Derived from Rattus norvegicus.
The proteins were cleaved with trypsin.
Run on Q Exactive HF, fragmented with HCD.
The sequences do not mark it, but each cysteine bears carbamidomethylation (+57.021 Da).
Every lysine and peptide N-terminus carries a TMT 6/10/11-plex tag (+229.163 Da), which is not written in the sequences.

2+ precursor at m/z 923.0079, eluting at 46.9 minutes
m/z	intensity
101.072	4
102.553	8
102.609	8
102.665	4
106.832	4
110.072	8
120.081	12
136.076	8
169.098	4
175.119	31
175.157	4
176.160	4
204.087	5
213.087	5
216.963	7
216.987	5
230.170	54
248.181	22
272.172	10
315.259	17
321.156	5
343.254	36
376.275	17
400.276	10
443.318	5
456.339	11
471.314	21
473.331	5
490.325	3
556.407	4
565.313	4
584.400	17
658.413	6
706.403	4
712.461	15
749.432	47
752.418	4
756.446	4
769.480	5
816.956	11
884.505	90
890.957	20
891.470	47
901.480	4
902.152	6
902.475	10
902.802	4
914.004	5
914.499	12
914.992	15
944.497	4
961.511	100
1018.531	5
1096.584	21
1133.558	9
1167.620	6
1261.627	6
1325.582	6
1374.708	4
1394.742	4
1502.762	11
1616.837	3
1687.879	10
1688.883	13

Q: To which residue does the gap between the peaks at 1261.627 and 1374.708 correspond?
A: The step is 113.081; leucine or isoleucine (L/I) has residue mass 113.084 and matches it.

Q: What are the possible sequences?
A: LGALQGDPDALNLYR
Estimated confidence: 99%

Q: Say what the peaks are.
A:
| m/z | ion |
|---|---|
| 175.12 | y1 |
| 565.31 | y4 |
| 749.43 | y6 |
| 961.51 | y8 |
| 1133.56 | y10 |
| 1261.63 | y11 |
| 1374.71 | y12 |
| 1502.76 | y14 |
| 343.25 | b1 |
| 400.28 | b2 |
| 471.31 | b3 |
| 584.40 | b4 |
| 712.46 | b5 |
| 769.48 | b6 |
| 884.51 | b7 |
| 1096.58 | b9 |
| 1167.62 | b10 |
| 1394.74 | b12 |
| 321.16 | y2-NH3 |
| 315.26 | a1 |
| 443.32 | a3 |
| 914.00 | p-H2O 2+ |
| 914.50 | p-NH3 2+ |
| 213.09 | int(DP) |
| 101.07 | imm Q |
| 136.08 | imm Y |
| 230.17 | tag ion |

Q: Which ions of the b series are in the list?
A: b1, b2, b3, b4, b5, b6, b7, b9, b10 and b12.

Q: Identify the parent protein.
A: Vacuolar protein sorting-associated protein 18 homolog (Vps18, F7F0E9), residues 503 to 517.

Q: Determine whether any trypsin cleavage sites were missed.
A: Missed sites: 0.

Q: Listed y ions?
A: y1, y4, y6, y8, y10, y11, y12 and y14.